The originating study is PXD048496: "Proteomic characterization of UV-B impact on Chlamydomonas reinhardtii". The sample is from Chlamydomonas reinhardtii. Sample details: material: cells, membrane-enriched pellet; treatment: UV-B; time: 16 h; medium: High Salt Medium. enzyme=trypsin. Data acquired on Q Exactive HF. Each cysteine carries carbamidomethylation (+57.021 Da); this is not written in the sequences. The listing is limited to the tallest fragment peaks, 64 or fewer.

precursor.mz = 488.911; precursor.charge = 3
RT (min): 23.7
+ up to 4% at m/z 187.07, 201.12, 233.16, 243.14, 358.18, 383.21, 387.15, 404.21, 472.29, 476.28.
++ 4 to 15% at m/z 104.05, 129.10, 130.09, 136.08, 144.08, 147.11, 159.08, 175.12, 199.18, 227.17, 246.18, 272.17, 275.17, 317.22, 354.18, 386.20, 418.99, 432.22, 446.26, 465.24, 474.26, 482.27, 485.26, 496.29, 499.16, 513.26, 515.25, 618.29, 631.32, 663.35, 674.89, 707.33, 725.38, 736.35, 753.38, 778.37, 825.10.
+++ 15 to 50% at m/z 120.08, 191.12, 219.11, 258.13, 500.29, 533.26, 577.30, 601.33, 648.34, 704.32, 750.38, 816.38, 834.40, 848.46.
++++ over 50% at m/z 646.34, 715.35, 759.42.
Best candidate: KNASVMGEAMEAVK
Confidence: secure, 99%
Alternatives: none found
Monoisotopic mass: 1463.7112 Da; Intensity explained: 26%; Backbone bonds with an ion: 8 of 13; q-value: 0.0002; Species: Chlamydomonas reinhardtii; Neutral mass: 1463.711 Da
Explained peaks: 104.05 (Imm-M), 129.10 (y1-H2O), 130.09 (y1-NH3), 147.11 (y1), 246.18 (y2), 317.22 (y3), 383.21 (b4-H2O), 446.26 (y4), 472.29 (a5), 482.27 (b5-H2O), 500.29 (b5), 577.30 (y5), 631.32 (b6), 648.34 (y6), 816.38 (y8-H2O), 834.40 (y8)